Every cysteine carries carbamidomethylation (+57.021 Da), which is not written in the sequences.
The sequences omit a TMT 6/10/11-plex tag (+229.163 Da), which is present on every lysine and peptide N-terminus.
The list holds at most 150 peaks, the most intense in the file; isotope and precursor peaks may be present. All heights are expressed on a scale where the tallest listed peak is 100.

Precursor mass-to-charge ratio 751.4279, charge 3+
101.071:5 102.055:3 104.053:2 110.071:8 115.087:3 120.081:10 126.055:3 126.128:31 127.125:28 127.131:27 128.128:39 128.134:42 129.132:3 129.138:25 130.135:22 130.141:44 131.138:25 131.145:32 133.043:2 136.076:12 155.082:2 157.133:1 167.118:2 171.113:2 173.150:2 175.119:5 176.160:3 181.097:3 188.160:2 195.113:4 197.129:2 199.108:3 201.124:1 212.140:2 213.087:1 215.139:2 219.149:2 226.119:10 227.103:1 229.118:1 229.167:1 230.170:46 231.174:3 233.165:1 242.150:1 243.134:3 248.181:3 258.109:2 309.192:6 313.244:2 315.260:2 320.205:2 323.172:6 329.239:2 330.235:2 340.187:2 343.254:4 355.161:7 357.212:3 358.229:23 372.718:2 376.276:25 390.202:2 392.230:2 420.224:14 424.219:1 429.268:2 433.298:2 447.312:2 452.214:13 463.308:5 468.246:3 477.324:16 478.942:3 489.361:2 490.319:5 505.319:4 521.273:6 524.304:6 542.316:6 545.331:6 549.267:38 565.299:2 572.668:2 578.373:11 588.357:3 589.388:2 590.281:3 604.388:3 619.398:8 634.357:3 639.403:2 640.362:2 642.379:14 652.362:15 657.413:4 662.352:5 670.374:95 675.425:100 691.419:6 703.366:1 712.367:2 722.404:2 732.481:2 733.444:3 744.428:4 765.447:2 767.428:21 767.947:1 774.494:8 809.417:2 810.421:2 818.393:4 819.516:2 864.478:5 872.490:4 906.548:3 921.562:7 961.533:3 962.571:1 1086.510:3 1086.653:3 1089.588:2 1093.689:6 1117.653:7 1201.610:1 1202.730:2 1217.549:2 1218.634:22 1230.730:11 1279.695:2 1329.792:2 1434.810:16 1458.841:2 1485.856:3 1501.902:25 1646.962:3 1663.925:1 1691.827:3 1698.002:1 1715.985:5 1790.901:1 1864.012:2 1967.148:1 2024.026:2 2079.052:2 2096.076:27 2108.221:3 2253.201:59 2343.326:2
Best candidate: QPSQPPPQEIFVPTTK
How sure: confident, 99%
Modified residues: only the fixed ones | Formula: C98[13C]8H168N22[15N]2O29 | Calculated monoisotopic mass: 2251.2618 Da | Error: +0.0 ppm | Bond coverage: 14 of 15 | Source protein: Small proline-rich protein 3 (SPRR3, Q9UBC9) | Organism: Homo sapiens | Observed mass: 2251.262 Da | Residues the ladder does not order: P2-S3
Ions assigned: 376.276 -> y1, 477.324 -> y2, 578.373 -> y3, 675.425 -> y4, 774.494 -> y5, 921.562 -> y6, 1485.856 -> y11, 358.229 -> b1, 542.316 -> b3, 670.374 -> b4, 767.428 -> b5, 864.478 -> b6, 961.533 -> b7, 1089.588 -> b8, 1218.634 -> b9, 657.413 -> y4-H2O, 524.304 -> b3-H2O, 652.362 -> b4-H2O, 1201.610 -> b9-NH3, 330.235 -> a1, 642.379 -> a4, 167.118 -> internal PP-CO, 171.113 -> internal PT-CO, 181.097 -> internal PT-H2O, 195.113 -> internal PP, 197.129 -> internal VP, 199.108 -> internal PT, 215.139 -> internal EI-CO, 226.119 -> internal QP, 243.134 -> internal EI, 258.109 -> internal QE, 323.172 -> internal QPP, 355.161 -> internal PQE, 390.202 -> internal EIF, 420.224 -> internal QPPP, 452.214 -> internal PPQE, 468.246 -> internal PQEI, 549.267 -> internal PPPQE, 565.299 -> internal PPQEI, 662.352 -> internal PPPQEI, 712.367 -> internal PPQEIF, 101.071 -> Imm-Q, 102.055 -> Imm-E, 120.081 -> Imm-F, 230.170 -> tag ion, 126.128 -> reporter, 127.125 -> reporter, 127.131 -> reporter, 128.128 -> reporter, 128.134 -> reporter, 129.132 -> reporter, 129.138 -> reporter, 130.135 -> reporter, 130.141 -> reporter, 131.138 -> reporter, 131.145 -> reporter, 231.174 -> tag ion 13C

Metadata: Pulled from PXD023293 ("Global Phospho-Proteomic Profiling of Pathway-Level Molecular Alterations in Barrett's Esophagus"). The sample was taken from Homo sapiens. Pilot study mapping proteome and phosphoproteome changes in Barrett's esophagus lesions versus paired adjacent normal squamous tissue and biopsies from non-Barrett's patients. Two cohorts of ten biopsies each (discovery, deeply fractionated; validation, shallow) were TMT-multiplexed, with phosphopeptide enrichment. Conditions of this sample: material: esophageal biopsy; multiplexed: Barrett's esophagus, paired adjacent normal and non-Barrett's control biopsies. Peptides were generated by digestion with trypsin. Instrument | Q Exactive HF-X. The software merged each recognised isotope cluster into one peak at charge 1.